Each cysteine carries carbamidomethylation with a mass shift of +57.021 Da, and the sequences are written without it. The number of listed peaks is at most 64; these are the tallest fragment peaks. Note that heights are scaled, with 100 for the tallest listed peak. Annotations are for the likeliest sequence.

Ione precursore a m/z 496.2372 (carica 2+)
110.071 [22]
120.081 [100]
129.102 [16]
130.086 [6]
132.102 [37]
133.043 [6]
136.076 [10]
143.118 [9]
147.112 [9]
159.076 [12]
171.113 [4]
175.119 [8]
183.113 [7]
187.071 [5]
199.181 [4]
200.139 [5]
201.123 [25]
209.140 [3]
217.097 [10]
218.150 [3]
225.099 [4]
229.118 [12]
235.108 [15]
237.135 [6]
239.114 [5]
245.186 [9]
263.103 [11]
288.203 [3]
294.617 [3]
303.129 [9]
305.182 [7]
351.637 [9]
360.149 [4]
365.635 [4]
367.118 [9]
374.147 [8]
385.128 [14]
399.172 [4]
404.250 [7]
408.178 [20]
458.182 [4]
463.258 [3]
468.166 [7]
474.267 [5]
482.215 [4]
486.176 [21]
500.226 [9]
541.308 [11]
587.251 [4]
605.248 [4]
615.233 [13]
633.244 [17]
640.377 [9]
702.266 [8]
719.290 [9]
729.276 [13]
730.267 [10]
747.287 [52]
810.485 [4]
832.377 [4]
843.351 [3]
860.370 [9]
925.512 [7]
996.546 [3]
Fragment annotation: 132.102 (y1 +L), 245.186 (y2 +L), 385.128 (b3 +CSH), 486.176 (b4 +T), 633.244 (b5 +F), 747.287 (b6 +N), 374.147 (b6²⁺), 860.370 (b7 +L), 367.118 (b3-H2O), 468.166 (b4-H2O), 615.233 (b5-H2O), 729.276 (b6-H2O), 730.267 (b6-NH3), 365.635 (b6-NH3²⁺), 843.351 (b7-NH3), 133.043 (a1), 458.182 (a4), 605.248 (a5), 719.290 (a6), 832.377 (a7), 225.099 (int. SH), 239.114 (int. HT), 500.226 (int. HTFN), 110.071 (imm(H)), 120.081 (imm(F))
Candidate: CSHTFNLL, 98%
Modified residues: only the fixed ones
Mass error: +0.5 ppm
Intensity explained: 56%
Bonds covered: 5 of 7
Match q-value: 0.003
Neutral mass: 990.460 Da
Specificity: one end was not made by the enzyme
Order not fixed by the main ion series: C1-H3

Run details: Protease used: trypsin. Precursors were fragmented using HCD; instrument: Orbitrap Exploris 480.